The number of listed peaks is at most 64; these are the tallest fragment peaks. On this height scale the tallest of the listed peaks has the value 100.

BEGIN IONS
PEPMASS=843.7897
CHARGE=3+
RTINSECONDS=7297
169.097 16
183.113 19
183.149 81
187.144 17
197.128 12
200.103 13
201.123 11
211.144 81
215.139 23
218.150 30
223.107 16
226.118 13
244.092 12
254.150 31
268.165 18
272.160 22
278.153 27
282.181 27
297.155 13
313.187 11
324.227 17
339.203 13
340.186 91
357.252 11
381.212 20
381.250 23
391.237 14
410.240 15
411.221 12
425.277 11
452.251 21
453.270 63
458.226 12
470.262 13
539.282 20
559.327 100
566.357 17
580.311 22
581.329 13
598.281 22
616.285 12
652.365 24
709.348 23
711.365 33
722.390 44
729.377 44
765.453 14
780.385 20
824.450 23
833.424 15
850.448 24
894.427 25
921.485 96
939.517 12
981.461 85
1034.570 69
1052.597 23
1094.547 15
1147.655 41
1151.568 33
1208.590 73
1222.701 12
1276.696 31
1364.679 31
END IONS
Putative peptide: LSALTDGAIPLIGVGGISNAEQAYAK
Reliability: secure, 99%
Elemental formula: C112H185N29O37
Intensity explained: 39%
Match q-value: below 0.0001
From protein: Dihydroorotate dehydrogenase (quinone) (pyrD, Q5LPE1)
Organism: Ruegeria pomeroyi
Observed mass: 2528.347 Da
What each peak is:
- 183.113: b(2)-H2O
- 201.123: b(2)
- 218.150: y(2)
- 244.092: internal DGA
- 254.150: b(3)-H2O
- 272.160: b(3)
- 282.181: internal AIP
- 324.227: internal IPL
- 339.203: internal GAIP
- 381.212: y(3)
- 381.250: internal PLIG
- 452.251: y(4)
- 580.311: y(5)
- 709.348: y(6)
- 711.365: b(8)-H2O
- 729.377: b(8)
- 780.385: y(7)
- 824.450: b(9)-H2O
- 894.427: y(8)
- 939.517: b(10)
- 981.461: y(9)
- 1052.597: b(11)
- 1094.547: y(10)
- 1151.568: y(11)
- 1208.590: y(12)
- 1222.701: b(13)
- 1364.679: y(14)

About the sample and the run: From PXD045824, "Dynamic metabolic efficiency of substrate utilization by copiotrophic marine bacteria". The study covers Alteromonas macleodii and Ruegeria pomeroyi DSS-3. Sample details: strain: DSS-3; material: cells; medium: glucose + acetate. Cleavage enzyme: trypsin. Tandem mass spectra were obtained on Orbitrap Fusion.